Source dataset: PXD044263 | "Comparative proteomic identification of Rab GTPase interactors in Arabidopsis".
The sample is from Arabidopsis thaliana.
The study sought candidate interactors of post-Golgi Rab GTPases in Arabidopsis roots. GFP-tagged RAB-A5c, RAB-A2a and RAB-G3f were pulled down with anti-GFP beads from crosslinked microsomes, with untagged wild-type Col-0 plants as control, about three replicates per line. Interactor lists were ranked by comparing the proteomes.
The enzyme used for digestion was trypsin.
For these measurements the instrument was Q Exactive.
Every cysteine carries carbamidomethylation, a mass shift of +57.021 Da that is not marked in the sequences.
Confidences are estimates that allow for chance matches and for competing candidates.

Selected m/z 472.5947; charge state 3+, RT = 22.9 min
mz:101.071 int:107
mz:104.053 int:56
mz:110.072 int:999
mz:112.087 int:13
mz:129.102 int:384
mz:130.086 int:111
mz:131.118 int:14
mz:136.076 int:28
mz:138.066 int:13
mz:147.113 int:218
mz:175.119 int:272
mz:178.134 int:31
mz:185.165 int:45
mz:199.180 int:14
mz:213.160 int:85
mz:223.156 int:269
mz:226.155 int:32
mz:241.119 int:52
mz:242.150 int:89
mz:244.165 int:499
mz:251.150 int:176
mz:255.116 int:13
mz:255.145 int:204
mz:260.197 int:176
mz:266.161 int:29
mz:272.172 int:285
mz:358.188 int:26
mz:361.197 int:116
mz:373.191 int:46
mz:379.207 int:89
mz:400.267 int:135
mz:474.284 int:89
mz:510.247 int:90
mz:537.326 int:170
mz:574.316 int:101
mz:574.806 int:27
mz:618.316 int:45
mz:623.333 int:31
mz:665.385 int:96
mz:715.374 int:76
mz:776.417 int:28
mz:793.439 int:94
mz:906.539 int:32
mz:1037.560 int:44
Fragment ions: 110.072 immonium H; 272.172 y(2); 175.119 y(1); 223.156 a(2); 255.145 y(2)-NH3; 251.150 b(2); 537.326 y(4); 400.267 y(3); 361.197 b(3)-H2O; 101.071 immonium Q; 665.385 y(5); 793.439 y(6); 510.247 b(4); 242.150 internal LQ; 379.207 b(3); 104.053 immonium M; 373.191 internal LQM; 1037.560 y(8); 226.155 internal KP; 623.333 b(5); 266.161 internal HK; 776.417 y(6)-NH3; 574.806 y(9)-NH3^2; 112.087 immonium R-NH3
Suggested sequence: HLQMIQQHKPR, probability 0.99
Chemical formula: C61H102N22O15S
Precursor error: +0.5 ppm
Bonds covered: 9 of 10